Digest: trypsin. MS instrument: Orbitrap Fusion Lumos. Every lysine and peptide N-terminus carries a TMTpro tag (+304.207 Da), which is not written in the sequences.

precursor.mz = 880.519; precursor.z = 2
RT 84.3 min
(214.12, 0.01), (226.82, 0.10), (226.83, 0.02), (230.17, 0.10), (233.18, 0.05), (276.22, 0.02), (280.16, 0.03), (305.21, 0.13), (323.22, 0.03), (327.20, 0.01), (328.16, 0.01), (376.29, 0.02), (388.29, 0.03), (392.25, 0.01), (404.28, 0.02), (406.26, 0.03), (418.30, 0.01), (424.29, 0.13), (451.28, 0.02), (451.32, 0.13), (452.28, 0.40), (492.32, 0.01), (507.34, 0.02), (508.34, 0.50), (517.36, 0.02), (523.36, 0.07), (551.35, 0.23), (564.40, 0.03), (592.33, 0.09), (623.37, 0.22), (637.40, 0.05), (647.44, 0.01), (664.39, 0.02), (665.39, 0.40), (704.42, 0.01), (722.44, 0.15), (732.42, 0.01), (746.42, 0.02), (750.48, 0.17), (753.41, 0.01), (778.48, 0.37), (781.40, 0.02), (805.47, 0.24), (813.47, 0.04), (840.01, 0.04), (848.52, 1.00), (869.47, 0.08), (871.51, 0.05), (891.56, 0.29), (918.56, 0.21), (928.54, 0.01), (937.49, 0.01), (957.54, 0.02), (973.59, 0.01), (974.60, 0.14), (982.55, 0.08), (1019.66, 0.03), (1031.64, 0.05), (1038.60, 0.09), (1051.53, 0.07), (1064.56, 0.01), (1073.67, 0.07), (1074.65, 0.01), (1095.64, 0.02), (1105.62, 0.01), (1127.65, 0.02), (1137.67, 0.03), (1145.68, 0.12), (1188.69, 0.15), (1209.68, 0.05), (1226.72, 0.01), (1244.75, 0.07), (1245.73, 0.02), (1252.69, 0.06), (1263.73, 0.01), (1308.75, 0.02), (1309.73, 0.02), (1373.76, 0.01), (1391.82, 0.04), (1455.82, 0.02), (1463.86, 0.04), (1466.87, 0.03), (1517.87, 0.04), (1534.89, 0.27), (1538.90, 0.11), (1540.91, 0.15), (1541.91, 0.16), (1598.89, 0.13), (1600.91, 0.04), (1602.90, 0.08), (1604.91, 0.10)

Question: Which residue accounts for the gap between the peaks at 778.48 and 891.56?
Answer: The spacing of 113.08 matches leucine or isoleucine (L/I), whose residue mass is 113.08.

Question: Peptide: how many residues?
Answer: Peptide length = 10 residues.

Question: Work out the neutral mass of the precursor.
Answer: 1759.023 Da, where the mass equals 2 times (m/z − 1.00728).

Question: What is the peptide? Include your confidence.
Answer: FVNILM(ox)VDGK (confidence 0.99)

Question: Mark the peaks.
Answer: y(1) +K at 451.32, y(2) +G at 508.34, y(3) +D at 623.37, y(4) +V at 722.44, y(5) +M(ox) at 869.47, y(6) +L at 982.55, y(7) +I at 1095.64, y(8) +N at 1209.68, y(9) +V at 1308.75, b(1) +F at 452.28, b(2) +V at 551.35, b(3) +N at 665.39, b(4) +I at 778.48, b(5) +L at 891.56, b(6) +M(ox) at 1038.60, b(7) +V at 1137.67, b(8) +D at 1252.69, y(4)-H2O at 704.42, y(5)-CH4SO at 805.47, y(6)-CH4SO at 918.56, y(7)-CH4SO at 1031.64, y(8)-CH4SO at 1145.68, y(9)-CH4SO at 1244.75, b(6)-CH4SO at 974.60, b(7)-CH4SO at 1073.67, b(8)-CH4SO at 1188.69, a(1) at 424.29, a(2) at 523.36, a(3) at 637.40, a(4) at 750.48, parent-CH4SO^2 at 848.52, parent-H2O^2 at 871.51, VN internal at 214.12, VNI internal at 327.20, tag ion at 305.21

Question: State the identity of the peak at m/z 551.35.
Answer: The m/z 551.35 peak is b(2), meaning the first 2 residues (FV), charge 1+.

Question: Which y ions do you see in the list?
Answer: y1, y2, y3, y4, y5, y6, y7, y8 and y9.